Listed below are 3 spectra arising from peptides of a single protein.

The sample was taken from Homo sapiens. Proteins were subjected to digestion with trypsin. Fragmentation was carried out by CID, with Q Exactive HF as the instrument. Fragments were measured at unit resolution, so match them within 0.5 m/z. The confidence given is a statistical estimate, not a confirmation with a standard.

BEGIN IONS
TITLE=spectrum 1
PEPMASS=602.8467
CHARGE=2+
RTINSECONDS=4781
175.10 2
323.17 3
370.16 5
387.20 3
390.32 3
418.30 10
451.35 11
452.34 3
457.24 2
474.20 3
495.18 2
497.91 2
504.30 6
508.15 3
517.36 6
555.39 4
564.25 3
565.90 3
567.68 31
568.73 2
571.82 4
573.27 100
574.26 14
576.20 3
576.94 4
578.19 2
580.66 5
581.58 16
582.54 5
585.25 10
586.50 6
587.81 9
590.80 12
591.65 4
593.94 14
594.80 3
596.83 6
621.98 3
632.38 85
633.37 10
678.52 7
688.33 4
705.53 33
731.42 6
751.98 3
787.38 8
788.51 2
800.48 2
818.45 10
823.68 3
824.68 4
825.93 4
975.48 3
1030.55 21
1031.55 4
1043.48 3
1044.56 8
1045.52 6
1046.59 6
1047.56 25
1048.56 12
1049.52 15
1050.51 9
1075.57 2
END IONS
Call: [+304.2071]-LVDVSPDR
Confidence: very high
Peak assignments: 175.10 is y1; 370.16 is y3-NH3; 387.20 is y3; 390.32 is a1; 418.30 is b1; 457.24 is y4-NH3; 474.20 is y4; 517.36 is b2; 573.27 is y5; 574.26 is y5 isotope; 593.94 is precursor-H2O^2+; 632.38 is b3; 633.37 is b3 isotope; 688.33 is y6; 731.42 is b4; 787.38 is y7; 788.51 is y7 isotope; 800.48 is b5-H2O; 818.45 is b5; 1030.55 is b7; 1031.55 is b7 isotope

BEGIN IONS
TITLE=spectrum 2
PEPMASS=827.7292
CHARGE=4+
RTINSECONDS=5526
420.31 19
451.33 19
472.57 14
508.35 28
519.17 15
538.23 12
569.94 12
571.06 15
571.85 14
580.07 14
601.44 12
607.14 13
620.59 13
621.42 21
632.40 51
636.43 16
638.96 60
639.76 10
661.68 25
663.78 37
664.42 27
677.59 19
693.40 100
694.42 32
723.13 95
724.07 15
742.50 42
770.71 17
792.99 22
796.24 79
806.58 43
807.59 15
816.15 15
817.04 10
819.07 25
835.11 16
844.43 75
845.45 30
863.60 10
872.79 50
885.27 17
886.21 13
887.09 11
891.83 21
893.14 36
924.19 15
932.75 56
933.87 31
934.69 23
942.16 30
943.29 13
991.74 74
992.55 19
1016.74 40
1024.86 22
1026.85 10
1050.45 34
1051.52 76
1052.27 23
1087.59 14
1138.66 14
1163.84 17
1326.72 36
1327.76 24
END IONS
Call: [+304.2071]-DVLPDK[+304.2071]PAPGAVNVPAAGSHLGQGK[+304.2071]
Confidence: very high
Peak assignments: 420.31 is b1; 451.33 is y1; 508.35 is y2; 519.17 is b2; 580.07 is y9^2+; 632.40 is b3; 636.43 is y3; 638.96 is b6^2+; 693.40 is y4; 694.42 is y4 isotope; 723.13 is b8^2+; 770.71 is y13^2+; 806.58 is y5; 807.59 is y5 isotope; 844.43 is b5; 845.45 is b5 isotope; 872.79 is b21^3+; 885.27 is b12^2+; 891.83 is b22^3+; 893.14 is y22^3+; 932.75 is y17^2+; 942.16 is b13^2+; 991.74 is b14^2+; 1016.74 is y19^2+; 1087.59 is y8; 1326.72 is y11; 1327.76 is y11 isotope

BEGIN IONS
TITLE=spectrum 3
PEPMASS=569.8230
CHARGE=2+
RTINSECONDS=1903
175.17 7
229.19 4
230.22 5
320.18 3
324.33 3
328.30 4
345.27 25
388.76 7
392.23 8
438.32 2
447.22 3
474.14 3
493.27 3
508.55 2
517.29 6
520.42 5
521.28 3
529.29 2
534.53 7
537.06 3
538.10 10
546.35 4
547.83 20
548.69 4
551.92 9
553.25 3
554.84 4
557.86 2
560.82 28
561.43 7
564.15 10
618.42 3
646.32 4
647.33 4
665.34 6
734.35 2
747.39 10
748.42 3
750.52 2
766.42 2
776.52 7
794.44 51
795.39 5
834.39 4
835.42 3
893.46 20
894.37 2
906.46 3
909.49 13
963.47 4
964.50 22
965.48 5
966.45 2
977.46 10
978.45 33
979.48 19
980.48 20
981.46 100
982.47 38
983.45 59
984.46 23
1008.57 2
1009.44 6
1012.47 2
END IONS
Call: [+304.2071]-STATEVAR
Confidence: very high
Peak assignments: 175.17 is y1; 345.27 is y3; 392.23 is b1; 493.27 is b2; 546.35 is b3-H2O; 560.82 is precursor-H2O^2+; 564.15 is b3; 646.32 is y6; 647.33 is b4-H2O; 665.34 is b4; 747.39 is y7; 748.42 is y7 isotope; 766.42 is a5; 794.44 is b5; 795.39 is b5 isotope; 893.46 is b6; 894.37 is b6 isotope; 964.50 is b7; 965.48 is b7 isotope

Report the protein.
G2 and S phase-expressed protein 1 (GTSE1, Q9NYZ3).

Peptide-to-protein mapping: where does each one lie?
DVLPDKPAPGAVNVPAAGSHLGQGK (277-301), LVDVSPDR (590-597), STATEVAR (622-629).

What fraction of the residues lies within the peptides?
41 out of 739 residues (6%).